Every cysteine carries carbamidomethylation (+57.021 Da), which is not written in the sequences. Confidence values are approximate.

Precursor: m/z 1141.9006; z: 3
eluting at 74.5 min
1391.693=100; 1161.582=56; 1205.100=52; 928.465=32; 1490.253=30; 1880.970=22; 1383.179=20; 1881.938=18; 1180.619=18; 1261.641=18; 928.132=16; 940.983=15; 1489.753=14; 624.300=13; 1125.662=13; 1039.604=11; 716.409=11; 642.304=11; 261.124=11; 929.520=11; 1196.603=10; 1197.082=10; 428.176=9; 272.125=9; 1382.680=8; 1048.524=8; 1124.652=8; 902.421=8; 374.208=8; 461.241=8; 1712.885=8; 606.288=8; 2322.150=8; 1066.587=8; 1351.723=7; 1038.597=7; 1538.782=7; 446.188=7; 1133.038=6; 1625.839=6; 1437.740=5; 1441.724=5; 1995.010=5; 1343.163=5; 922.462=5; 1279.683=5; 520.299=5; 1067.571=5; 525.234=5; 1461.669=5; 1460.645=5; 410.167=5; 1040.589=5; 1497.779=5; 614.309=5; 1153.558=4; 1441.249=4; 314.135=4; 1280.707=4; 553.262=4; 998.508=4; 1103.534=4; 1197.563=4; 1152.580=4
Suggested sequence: AEASSPVPYLSPETNPASSTSAVNHNVNLTNVR
Match confidence: high
Competing matches: none
Modified residues: none; Elemental formula: C145H231N43O53; Mass error: +2.8 ppm; Share of listed intensity explained: 71%; Bond coverage: 20 of 32; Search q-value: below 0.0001; Organism: Homo sapiens; Observed mass: 3422.680 Da
Peak annotations: 261.124 (int PY), 272.125 (b(3)), 314.135 (int SPE), 374.208 (int PYL), 428.176 (b(5)-H2O), 446.188 (b(5)), 461.241 (int PYLS), 525.234 (b(6)-H2O), 624.300 (b(7)-H2O), 642.304 (b(7)), 716.409 (y(6)), 902.421 (b(9)), 929.520 (y(8)), 940.983 (y(18)²⁺), 1048.524 (y(20)²⁺), 1066.587 (y(9)), 1152.580 (y(22)-H2O²⁺), 1161.582 (y(22)²⁺), 1180.619 (y(10)), 1205.100 (y(23)²⁺), 1261.641 (y(24)²⁺), 1279.683 (y(11)), 1343.163 (y(25)²⁺), 1382.680 (y(26)-H2O²⁺), 1383.179 (y(26)-NH3²⁺), 1391.693 (y(26)²⁺), 1437.740 (y(13)), 1441.249 (y(27)²⁺), 1489.753 (y(28)²⁺), 1490.253 (y(28)²⁺ iso1), 1538.782 (y(14)), 1625.839 (y(15)), 1712.885 (y(16)), 1880.970 (y(18)), 1995.010 (y(19)), 2322.150 (y(22))

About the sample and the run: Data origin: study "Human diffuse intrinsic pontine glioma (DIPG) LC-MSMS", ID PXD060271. Biological source: Homo sapiens. Recorded for this sample: material: cells; extract: anti-Flag immunoprecipitation. The peptides result from digestion with trypsin. Acquired on Q Exactive HF with HCD.